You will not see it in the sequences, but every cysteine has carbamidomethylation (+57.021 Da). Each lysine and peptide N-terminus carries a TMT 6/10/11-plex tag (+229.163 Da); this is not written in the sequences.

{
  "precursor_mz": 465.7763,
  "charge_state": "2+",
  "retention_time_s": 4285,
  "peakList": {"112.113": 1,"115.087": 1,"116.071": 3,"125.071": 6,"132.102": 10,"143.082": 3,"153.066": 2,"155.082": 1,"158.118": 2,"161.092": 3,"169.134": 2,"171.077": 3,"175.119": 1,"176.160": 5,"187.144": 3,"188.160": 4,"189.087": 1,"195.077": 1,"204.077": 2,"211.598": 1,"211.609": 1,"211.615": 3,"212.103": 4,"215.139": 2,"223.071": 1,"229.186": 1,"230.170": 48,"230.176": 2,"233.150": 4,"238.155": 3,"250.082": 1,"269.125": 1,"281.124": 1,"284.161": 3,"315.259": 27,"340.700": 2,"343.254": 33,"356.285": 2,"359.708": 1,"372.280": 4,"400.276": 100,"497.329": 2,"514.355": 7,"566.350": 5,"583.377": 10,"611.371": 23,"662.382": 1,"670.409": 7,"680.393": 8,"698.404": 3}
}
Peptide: IGPNSTL
Assignment confidence: 0.98
Lower-ranked matches: none found
Monoisotopic mass: 929.5385 Da
Error: -0.5 ppm
Explained intensity: 80%
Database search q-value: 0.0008
Neutral mass: 929.538 Da
Peptide ends: one end was not made by the enzyme
Residues the ladder does not order: none
Fragment matches: y(1) at 132.10, y(2) at 233.15, b(1) at 343.25, b(2) at 400.28, b(3) at 497.33, b(4) at 611.37, b(5) at 698.40, y(2)-H2O at 215.14, b(5)-H2O at 680.39, a(1) at 315.26, a(2) at 372.28, a(4) at 583.38, a(5) at 670.41, int GP at 155.08, int ST-CO at 161.09, int ST-H2O at 171.08, int ST at 189.09, int PN at 212.10, int GPN at 269.13, intact tag at 230.17

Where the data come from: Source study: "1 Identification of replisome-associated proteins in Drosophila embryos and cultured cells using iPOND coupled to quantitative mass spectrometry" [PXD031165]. The sample analysed here came from Drosophila melanogaster. Proteins were digested with trypsin. Fragment ions were generated by HCD.